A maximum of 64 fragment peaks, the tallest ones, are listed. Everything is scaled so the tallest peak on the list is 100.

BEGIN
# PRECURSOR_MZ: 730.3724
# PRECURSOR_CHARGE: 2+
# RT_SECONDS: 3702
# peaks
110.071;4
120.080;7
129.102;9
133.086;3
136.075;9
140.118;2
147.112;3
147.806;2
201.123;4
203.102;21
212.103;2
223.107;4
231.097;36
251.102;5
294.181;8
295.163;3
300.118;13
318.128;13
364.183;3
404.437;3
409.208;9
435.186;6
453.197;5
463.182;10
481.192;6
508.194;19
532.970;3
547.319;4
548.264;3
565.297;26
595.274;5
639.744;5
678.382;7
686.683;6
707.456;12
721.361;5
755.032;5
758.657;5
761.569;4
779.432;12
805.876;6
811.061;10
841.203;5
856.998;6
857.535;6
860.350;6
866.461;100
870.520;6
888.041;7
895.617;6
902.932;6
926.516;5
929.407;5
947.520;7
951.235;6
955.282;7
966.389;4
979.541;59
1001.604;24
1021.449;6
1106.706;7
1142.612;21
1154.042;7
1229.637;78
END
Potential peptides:
#1 TESYISTIGVDFK	near certain
Mods: none
Backbone bonds with an ion: 10 of 12
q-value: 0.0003
Explained peaks: 120.080 (Imm-F), 129.102 (y1-18), 136.075 (Imm-Y), 147.112 (y1), 201.123 (IS internal), 203.102 (a2), 223.107 (SY-28 internal), 231.097 (b2), 251.102 (SY internal), 294.181 (y2), 300.118 (b3-18), 318.128 (b3), 409.208 (y3), 453.197 (a4), 463.182 (b4-18), 481.192 (b4), 565.297 (y5), 678.382 (y6), 721.361 (prec-18^2+), 779.432 (y7), 866.461 (y8), 979.541 (y9), 1142.612 (y10), 1229.637 (y11)

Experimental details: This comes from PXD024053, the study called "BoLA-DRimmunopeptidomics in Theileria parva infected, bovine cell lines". Biological source: Bos taurus. Data were acquired on peptides that had not been treated with a protease.